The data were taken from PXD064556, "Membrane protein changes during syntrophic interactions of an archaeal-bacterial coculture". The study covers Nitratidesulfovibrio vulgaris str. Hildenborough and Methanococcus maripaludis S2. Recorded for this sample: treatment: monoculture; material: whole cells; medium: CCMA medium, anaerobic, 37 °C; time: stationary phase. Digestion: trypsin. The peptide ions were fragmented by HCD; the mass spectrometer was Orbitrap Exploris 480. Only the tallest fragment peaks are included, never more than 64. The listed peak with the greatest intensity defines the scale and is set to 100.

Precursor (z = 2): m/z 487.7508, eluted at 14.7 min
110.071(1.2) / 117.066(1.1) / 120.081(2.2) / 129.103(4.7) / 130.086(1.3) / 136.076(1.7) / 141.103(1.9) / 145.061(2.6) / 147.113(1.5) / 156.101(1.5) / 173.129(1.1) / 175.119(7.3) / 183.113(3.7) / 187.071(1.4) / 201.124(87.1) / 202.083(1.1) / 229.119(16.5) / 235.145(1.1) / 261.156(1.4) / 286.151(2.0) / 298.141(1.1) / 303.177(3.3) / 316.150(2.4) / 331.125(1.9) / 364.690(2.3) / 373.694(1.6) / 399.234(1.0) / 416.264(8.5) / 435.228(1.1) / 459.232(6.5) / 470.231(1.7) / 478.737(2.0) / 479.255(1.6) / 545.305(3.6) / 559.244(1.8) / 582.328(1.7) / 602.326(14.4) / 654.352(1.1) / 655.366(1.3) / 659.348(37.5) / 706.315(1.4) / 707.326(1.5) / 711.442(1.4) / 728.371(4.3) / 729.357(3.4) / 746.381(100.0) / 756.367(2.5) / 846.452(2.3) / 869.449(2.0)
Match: DLSGGELQR
Posterior probability: 99%
Chemical formula: C39H67N13O16
Precursor mass error: +4.3 ppm
Backbone bonds with an ion: 7 of 8
Order not fixed by the main ion series: D1-L2
Fragment annotation: 175.12: y_1 | 303.18: y_2 | 416.26: y_3 | 545.31: y_4 | 602.33: y_5 | 659.35: y_6 | 746.38: y_7 | 373.69: y_7^2+ | 229.12: b_2 | 316.15: b_3 | 286.15: y_2-17 | 399.23: y_3-17 | 728.37: y_7-18 | 729.36: y_7-17 | 364.69: y_7-18^2+ | 298.14: b_3-18 | 201.12: a_2 | 117.07: int. SG-28 | 145.06: int. SG | 187.07: int. GE | 202.08: int. SGG | 331.13: int. SGGE